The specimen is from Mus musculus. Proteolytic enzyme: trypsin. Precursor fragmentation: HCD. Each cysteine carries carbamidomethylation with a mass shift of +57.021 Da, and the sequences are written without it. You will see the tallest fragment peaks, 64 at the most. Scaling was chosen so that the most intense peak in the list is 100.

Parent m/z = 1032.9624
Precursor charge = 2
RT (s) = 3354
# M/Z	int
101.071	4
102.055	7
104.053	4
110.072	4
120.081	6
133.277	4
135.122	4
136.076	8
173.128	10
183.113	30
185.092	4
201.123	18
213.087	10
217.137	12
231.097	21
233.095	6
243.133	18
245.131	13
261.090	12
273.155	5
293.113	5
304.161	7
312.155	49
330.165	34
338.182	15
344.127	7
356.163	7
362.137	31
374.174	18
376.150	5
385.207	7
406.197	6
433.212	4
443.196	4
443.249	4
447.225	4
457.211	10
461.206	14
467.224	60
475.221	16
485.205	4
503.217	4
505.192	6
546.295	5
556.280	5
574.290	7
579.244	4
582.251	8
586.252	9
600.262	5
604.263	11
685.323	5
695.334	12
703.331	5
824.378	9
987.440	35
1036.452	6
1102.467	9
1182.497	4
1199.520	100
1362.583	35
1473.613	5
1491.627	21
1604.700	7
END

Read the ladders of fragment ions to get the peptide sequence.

A precursor at m/z 1032.9624 with charge 2+ means a neutral mass of 2063.910 Da.

y-ion series, C-terminus onward, starting at 19.018 (water plus a proton):
y2 338.182: +319.164 = a gap, perhaps R + Y
y3 467.224: +129.042 = E
y4 582.251: +115.027 = D
y5 695.334: +113.083 = L/I
y6 824.378: +129.044 = E
y7 987.440: +163.062 = Y
y8 1102.467: +115.027 = D
y9 1199.520: +97.053 = P
y10 1362.583: +163.063 = Y
y11 1491.627: +129.044 = E
y12 1604.700: +113.073 = L/I
What is left from the last y ion to MH+: 460.22 = an unread stretch

b ions, from the N-terminus, starting at a proton (1.007):
b2 201.123: +200.116 = a gap, perhaps L/I + S, or T + V
b3 330.165: +129.042 = E
b4 461.206: +131.041 = M
b5 574.290: +113.084 = L/I
b6 703.331: +129.041 = E

The steps fix [200.116 Da]EMLEYPDYELDE[319.164 Da], where a mass stands for residues that they leave open. L is written for L/I.

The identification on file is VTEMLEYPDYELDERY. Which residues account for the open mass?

The gap of 200.116 is VT, calculated 200.116.
The gap of 319.164 is RY, calculated 319.164.
Its calculated mass is 2063.903 Da, and the precursor gives 2063.910.

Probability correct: 99%
Assigned peaks:
* 102.06 = imm. E
* 104.05 = imm. M
* 136.08 = imm. Y
* 173.13 = a2
* 183.11 = b2-H2O
* 185.09 = int PD-CO
* 201.12 = b2
* 213.09 = int PD
* 217.14 = int ML-CO
* 231.10 = int TE
* 233.10 = int EM-CO
* 243.13 = int LE
* 245.13 = int ML
* 261.09 = int EM
* 293.11 = int EY
* 312.16 = b3-H2O
* 330.17 = b3
* 338.18 = y2
* 344.13 = int TEM-H2O
* 356.16 = int EML-H2O
* 362.14 = int TEM
* 374.17 = int EML
* 376.15 = int YPD
* 406.20 = int LEY
* 433.21 = a4
* 443.20 = b4-H2O
* 461.21 = b4
* 467.22 = y3
* 475.22 = int TEML
* 503.22 = int EMLE
* 505.19 = int EYPD
* 546.30 = a5
* 556.28 = b5-H2O
* 574.29 = b5
* 582.25 = y4
* 600.26 = y9++
* 685.32 = b6-H2O
* 695.33 = y5
* 703.33 = b6
* 824.38 = y6
* 987.44 = y7
* 1102.47 = y8
* 1182.50 = y9-NH3
* 1199.52 = y9
* 1362.58 = y10
* 1473.61 = y11-H2O
* 1491.63 = y11
* 1604.70 = y12